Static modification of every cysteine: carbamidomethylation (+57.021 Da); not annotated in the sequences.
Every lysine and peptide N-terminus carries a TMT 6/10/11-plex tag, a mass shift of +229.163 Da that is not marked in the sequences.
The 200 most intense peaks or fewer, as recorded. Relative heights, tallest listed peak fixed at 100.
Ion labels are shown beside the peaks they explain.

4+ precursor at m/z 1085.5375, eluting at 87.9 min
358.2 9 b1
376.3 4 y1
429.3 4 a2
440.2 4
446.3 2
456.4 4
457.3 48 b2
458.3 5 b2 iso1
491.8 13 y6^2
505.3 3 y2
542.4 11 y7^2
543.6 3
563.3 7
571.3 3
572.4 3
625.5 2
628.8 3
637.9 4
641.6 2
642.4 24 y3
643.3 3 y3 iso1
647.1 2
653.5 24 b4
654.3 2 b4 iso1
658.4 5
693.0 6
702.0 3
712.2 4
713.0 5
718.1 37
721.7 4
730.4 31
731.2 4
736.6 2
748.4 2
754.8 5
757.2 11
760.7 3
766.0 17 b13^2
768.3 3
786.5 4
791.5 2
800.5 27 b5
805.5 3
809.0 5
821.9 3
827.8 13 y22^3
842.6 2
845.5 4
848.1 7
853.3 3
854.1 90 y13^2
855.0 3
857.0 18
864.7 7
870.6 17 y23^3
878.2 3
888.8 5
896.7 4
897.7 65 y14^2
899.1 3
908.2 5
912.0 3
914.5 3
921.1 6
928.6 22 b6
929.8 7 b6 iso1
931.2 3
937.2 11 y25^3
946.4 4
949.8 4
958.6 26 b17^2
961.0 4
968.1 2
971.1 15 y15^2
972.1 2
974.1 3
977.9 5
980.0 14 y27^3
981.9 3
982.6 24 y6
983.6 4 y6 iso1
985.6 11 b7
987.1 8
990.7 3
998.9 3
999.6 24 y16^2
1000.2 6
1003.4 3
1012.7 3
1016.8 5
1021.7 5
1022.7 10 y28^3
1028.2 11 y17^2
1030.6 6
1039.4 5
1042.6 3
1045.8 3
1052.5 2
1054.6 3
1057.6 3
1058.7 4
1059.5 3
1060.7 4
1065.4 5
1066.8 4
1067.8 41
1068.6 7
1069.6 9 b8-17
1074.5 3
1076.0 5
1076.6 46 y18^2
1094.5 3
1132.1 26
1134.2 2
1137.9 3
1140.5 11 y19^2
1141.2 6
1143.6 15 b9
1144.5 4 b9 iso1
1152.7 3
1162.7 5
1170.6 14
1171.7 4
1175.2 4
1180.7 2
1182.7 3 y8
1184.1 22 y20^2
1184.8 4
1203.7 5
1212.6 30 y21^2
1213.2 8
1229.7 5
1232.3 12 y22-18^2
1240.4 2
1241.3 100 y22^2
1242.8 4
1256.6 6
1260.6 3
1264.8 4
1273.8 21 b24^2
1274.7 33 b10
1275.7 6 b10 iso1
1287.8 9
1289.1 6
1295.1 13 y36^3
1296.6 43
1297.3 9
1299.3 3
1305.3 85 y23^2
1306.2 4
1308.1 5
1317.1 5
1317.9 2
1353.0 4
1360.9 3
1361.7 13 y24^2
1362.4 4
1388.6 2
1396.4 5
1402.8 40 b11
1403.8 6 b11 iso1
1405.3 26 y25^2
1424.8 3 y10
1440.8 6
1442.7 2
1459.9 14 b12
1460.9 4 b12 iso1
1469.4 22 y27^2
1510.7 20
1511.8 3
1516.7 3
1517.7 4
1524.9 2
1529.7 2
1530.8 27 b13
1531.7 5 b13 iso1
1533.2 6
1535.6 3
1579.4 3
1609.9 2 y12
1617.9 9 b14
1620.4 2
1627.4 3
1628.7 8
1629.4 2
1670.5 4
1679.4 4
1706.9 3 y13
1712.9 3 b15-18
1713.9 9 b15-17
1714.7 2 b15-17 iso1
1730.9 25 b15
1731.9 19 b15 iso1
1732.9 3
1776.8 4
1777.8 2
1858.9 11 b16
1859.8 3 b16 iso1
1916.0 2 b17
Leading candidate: QVPVM(ox)QGTGMQGASIQGGSQPGGFSPGQNQVTPQDHEK
Conf.: 99%
Modifications: oxidation on M5 | Monoisotopic mass: 4338.1163 Da | Share of listed intensity explained: 63% | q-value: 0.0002 | Measured neutral mass: 4338.121 Da | Order not fixed by the main ion series: P3-V4, T8-G9, G27-Q28, N29-Q30, P33-D35

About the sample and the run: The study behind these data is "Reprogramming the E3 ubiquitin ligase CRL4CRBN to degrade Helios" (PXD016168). Species sampled: Homo sapiens. Sample conditions: run type: fraction series; strain: Jurkat; material: cells; health: T-cell acute lymphoblastic leukemia cell line; time: 4 hours; tmt channels: vehicle (DMSO) x3, ALV1 1 µM, ALV2 1 µM; fraction: 24. The peptides come from proteins digested with trypsin. Recorded with CID fragmentation (instrument: Orbitrap Fusion Lumos). Expect fragment mass errors of up to 0.5 m/z.